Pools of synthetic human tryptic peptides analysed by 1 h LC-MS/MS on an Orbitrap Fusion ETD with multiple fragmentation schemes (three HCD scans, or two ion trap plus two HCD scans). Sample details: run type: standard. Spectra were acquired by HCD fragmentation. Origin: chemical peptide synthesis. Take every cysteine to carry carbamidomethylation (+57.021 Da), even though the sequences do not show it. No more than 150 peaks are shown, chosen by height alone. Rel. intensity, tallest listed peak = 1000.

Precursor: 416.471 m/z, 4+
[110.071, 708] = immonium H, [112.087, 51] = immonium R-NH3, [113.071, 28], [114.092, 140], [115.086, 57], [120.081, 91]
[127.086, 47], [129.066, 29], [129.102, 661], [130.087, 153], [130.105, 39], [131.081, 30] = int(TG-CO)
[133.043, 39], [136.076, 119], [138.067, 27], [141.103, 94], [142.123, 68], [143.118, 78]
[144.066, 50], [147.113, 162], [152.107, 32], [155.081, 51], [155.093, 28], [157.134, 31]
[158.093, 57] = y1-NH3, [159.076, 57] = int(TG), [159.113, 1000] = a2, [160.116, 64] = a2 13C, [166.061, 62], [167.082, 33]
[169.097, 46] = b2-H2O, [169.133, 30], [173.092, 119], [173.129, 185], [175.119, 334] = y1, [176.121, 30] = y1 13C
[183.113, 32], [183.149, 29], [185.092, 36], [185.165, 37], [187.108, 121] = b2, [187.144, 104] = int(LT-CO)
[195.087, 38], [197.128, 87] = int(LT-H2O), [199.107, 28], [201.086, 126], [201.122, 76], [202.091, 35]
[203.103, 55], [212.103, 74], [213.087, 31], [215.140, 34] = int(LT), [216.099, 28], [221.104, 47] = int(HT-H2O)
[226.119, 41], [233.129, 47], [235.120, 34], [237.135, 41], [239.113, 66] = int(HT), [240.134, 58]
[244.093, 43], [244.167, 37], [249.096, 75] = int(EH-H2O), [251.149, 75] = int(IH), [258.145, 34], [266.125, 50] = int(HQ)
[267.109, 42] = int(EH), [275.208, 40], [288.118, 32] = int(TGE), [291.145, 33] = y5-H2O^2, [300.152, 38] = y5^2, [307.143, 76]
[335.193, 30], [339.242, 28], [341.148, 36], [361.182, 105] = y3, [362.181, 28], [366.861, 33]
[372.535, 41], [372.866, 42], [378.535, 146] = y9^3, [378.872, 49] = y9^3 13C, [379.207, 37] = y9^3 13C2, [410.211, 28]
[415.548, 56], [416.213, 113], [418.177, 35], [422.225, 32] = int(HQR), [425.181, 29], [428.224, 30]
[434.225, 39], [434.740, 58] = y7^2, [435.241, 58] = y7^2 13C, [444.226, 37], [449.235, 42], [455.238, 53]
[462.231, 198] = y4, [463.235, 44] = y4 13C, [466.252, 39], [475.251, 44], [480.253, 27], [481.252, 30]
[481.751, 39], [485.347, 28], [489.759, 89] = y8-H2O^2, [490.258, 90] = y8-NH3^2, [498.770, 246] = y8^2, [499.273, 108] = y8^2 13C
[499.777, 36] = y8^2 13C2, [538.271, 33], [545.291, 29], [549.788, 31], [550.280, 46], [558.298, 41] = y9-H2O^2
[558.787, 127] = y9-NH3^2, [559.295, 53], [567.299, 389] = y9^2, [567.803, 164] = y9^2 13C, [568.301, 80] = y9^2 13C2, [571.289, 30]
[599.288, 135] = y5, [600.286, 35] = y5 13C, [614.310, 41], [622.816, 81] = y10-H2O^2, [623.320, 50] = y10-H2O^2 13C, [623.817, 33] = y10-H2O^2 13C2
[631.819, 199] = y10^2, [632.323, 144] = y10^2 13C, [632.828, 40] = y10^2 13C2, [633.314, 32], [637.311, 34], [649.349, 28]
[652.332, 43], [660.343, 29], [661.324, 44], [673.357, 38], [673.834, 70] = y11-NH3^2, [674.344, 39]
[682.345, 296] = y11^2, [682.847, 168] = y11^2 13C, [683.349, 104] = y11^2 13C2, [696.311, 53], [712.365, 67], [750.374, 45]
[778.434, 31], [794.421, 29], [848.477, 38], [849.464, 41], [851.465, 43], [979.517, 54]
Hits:
  SVLTEHQRIHTGER: 99%
Mods: none